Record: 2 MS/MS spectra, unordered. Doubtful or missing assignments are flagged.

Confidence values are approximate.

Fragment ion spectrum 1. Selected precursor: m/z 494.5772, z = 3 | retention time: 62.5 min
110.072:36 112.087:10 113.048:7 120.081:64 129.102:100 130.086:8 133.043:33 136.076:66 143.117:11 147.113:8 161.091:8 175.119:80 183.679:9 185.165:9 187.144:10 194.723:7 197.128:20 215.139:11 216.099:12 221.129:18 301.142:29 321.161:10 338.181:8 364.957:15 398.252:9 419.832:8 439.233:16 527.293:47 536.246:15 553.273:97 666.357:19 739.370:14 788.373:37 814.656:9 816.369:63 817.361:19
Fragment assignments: y1 +R at 175.119 | y2 +Y at 338.181 | y3 +T at 439.233 | y4 +N at 553.273 | y5 +I at 666.357 | b3 +[Carbamidomethyl]-ARL at 398.252 | b4 +E at 527.293 | b6 +C[Carbamidomethyl]E at 816.369 | y2-NH3 at 321.161 | y4-NH3 at 536.246 | a6 at 788.373 | NT internal at 216.099 | imm R-NH3 at 112.087 | imm C(cam) at 133.043 | imm Y at 136.076
ID: [Carbamidomethyl]-ARLEC[Carbamidomethyl]EINTYR, more likely than not, 65%

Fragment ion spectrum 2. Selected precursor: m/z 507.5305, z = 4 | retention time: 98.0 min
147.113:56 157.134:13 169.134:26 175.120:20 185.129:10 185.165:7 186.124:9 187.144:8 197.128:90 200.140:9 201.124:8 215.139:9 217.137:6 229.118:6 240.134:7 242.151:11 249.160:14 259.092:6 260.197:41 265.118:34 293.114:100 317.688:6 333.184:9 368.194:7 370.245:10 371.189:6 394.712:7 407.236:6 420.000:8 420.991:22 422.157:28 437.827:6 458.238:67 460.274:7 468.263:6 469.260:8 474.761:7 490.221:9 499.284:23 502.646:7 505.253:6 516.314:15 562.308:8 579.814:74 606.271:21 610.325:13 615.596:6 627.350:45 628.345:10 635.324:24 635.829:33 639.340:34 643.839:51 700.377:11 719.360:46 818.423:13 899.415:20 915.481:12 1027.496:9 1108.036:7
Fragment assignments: y1 +K at 147.113 | y2 +L at 260.197 | y4 +AE at 460.274 | y11++ at 579.814 | y12++ +Q at 643.839 | y13++ +L at 700.377 | b3 +KQL at 370.245 | b4 +E at 499.284 | b5 +Q at 627.350 | y12-NH3++ at 635.324 | b2-NH3 at 240.134 | b5-NH3 at 610.325 | GAL internal at 242.151 | y12-NH3++ iso1 at 635.829
ID: KQLEQLQGERGALDAELK via the M+1 peak, highly likely, 90%
Explained intensity: 34%; Bonds covered: 8 of 17; Order not fixed by the main ion series: K1-L3, G8-D14, A15-E16

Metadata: Protease: trypsin. Instrument = Q Exactive.